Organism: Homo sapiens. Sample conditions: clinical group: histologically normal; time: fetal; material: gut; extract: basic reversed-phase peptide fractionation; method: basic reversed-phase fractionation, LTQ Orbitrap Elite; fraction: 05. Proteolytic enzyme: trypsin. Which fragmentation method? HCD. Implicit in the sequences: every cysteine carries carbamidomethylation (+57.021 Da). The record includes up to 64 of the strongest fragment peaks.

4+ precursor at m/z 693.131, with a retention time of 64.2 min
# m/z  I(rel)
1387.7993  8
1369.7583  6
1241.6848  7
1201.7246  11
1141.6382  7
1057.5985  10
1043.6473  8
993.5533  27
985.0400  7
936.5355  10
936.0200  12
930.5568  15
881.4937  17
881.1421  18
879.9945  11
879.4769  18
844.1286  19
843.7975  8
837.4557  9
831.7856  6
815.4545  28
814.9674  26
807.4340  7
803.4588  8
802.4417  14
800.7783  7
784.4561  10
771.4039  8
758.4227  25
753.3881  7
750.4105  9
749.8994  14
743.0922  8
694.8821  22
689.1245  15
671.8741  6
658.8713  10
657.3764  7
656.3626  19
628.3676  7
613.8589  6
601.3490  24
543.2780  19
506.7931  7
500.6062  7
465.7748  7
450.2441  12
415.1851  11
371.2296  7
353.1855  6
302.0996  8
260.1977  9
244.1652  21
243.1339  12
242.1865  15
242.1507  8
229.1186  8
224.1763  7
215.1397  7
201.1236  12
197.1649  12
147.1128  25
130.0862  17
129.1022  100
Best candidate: KLEGDLKDLELQADSAIKGREEAIK
Estimated probability: 0.99
Modifications: none | Formula: C119H205N33O42 | Monoisotopic mass: 2768.4920 Da | Explained intensity: 54% | Precursor neutral mass: 2768.495 Da | Order not shown by the fragments: G4-D5, Q12-A13, S15-I17, G19-A23
Assignments: 129.1022: y1-H2O; 130.0862: y1-NH3; 147.1128: y1; 224.1763: b2-H2O; 242.1865: b2; 260.1977: y2; 302.0996: internal EGD; 371.2296: b3; 415.1851: internal LEGD; 450.2441: b8 2+; 465.7748: y8 2+; 506.7931: b9 2+; 543.2780: b5; 601.3490: y11 2+; 628.3676: a6; 656.3626: b6; 658.8713: y12 2+; 743.0922: y20 3+; 749.8994: y14-NH3 2+; 758.4227: y14 2+; 784.4561: b7; 802.4417: y7; 814.9674: y15 2+; 837.4557: b23 3+; 879.4769: y16 2+; 881.1421: y24 3+; 936.0200: y17 2+; 1369.7583: y13-H2O